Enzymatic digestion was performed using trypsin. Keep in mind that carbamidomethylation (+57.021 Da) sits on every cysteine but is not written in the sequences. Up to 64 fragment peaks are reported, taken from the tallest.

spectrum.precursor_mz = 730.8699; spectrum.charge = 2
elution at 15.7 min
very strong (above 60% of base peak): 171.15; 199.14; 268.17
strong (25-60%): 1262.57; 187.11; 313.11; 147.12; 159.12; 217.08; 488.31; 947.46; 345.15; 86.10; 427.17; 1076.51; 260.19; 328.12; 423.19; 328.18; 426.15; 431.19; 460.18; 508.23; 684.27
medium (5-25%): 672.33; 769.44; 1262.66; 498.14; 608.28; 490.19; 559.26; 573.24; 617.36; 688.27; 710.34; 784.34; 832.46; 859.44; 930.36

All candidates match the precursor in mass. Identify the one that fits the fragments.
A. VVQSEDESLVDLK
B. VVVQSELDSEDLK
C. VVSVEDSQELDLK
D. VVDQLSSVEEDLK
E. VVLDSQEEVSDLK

(C)

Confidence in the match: 99%
Explained peaks:
* 147.12 = y1
* 260.19 = y2
* 488.31 = y4
* 617.36 = y5
* 832.46 = y7
* 947.46 = y8
* 1076.51 = y9
* 1262.57 = y11
* 199.14 = b2
* 672.33 = y12-H2O^2
* 268.17 = b3-H2O
* 171.15 = a2